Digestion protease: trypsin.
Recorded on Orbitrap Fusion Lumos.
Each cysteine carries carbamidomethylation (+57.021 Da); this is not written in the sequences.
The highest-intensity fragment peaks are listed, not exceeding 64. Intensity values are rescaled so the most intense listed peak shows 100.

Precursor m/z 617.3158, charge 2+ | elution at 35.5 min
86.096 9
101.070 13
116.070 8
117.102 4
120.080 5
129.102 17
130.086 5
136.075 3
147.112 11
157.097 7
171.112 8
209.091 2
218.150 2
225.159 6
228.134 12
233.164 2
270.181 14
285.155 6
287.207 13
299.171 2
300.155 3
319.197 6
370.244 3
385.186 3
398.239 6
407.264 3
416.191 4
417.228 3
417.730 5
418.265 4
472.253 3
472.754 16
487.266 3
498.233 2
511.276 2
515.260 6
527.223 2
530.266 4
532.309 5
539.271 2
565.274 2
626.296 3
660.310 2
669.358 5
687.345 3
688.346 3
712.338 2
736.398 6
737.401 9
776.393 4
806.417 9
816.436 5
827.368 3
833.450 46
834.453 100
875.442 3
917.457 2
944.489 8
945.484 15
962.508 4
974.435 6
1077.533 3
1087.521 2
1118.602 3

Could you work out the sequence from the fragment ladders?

Neutral precursor mass: 1232.617 Da, from m/z 617.3158 at charge 2+.

y series, reading in from the C-terminus, initial value water plus a proton (19.018):
y1 147.112: +128.094 = K
y3 407.264: +260.152 = a gap that may be F + L/I (this step gives no order)
y5 669.358: +262.094 = a gap that may be D + F, or M + M (this step gives no order)
y6 806.417: +137.059 = H
y8 1077.533: +271.116 = a gap that may be D + R (this step gives no order)
From: last y ion; to: whole peptide (MH+); difference: 156.09 = a gap that may be R, or G + V (this step gives no order)

b ladder from the N-terminus, baseline proton = 1.007:
b 157.097: +156.090 = a gap that may be R, or G + V (this step gives no order)
b 300.155: +143.058 = E(+14.02)
b 565.274: +265.119 = a gap that may be H + Q (this step gives no order)
b 712.338: +147.064 = F
b 827.368: +115.030 = D
b 974.435: +147.067 = F
b 1087.521: +113.086 = L/I
End of the b ladder to MH+ - H2O: 128.09 = K

From b 300.155, y 806.417 and the neutral mass: 128.06 = Q

So far the sequence reads (156.090 Da)E(me)QHFDFLK, with masses in place of the unread parts. Read L as L or I.

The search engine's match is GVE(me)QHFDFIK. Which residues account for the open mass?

156.090: GV, 156.090 by calculation
Its calculated mass is 1232.619 Da, and the precursor gives 1232.617.

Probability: 90%
Peak annotations:
* 147.112 = y1+
* 407.264 = y3+
* 669.358 = y5+
* 806.417 = y6+
* 1077.533 = y8+
* 539.271 = y8++
* 157.097 = b2+
* 300.155 = b3+
* 565.274 = b5+
* 712.338 = b6+
* 827.368 = b7+
* 974.435 = b8+
* 1087.521 = b9+
* 130.086 = y1-NH3+
* 917.457 = y7-NH3+
* 530.266 = y8-H2O++
* 129.102 = a2+
* 86.096 = imm. L/I
* 101.070 = imm. Q
* 120.080 = imm. F